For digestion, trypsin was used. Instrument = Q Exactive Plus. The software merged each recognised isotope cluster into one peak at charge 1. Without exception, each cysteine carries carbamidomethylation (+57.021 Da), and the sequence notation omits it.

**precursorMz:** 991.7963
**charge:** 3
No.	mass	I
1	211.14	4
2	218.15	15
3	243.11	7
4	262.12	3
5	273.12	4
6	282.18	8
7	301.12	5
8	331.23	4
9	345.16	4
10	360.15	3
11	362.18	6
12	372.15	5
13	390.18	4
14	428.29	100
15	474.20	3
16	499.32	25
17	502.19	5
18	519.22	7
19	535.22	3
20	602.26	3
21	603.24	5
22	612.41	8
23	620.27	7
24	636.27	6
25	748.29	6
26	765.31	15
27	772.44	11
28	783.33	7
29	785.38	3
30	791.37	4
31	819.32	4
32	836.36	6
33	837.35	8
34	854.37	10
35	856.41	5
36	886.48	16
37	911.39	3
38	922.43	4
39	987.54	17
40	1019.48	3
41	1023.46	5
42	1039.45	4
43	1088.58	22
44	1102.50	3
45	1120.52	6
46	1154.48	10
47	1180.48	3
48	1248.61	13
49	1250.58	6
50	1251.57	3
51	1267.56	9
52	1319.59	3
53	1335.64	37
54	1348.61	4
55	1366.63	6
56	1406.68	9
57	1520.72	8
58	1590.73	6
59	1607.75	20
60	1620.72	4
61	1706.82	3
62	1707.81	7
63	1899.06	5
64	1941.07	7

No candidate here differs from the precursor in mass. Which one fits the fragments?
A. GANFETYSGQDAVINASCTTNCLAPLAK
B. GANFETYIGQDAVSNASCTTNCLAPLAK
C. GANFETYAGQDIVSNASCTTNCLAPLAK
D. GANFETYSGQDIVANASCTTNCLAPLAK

Chosen: C (GANFETYAGQDIVSNASCTTNCLAPLAK). b and y ion matches: 18 for A, 22 for B, 26 for C and 18 for D.

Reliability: almost certain, 99%
Interpreted peaks: 211.14 internal-PL | 218.15 y2 | 243.11 b3 | 262.12 internal-NF | 273.12 internal-SNA | 282.18 internal-LAP | 301.12 internal-GQD | 331.23 y3 | 345.16 internal-CLA | 360.15 internal-SNAS | 362.18 a4 | 372.15 internal-AGQD | 390.18 b4 | 428.29 y4 | 499.32 y5 | 502.19 b5-NH3 | 519.22 b5 | 602.26 b6-H2O | 603.24 b6-NH3 | 612.41 y6 | 620.27 b6 | 772.44 y7 | 783.33 b7 | 836.36 b8-H2O | 837.35 b8-NH3 | 854.37 b8 | 886.48 y8 | 911.39 b9 | 987.54 y9 | 1039.45 b10 | 1088.58 y10 | 1154.48 b11 | 1248.61 y11 | 1267.56 b12 | 1335.64 y12 | 1348.61 b13-H2O | 1366.63 b13 | 1406.68 y13 | 1520.72 y14 | 1590.73 y15-NH3 | 1607.75 y15 | 1620.72 b16-H2O | 1706.82 y16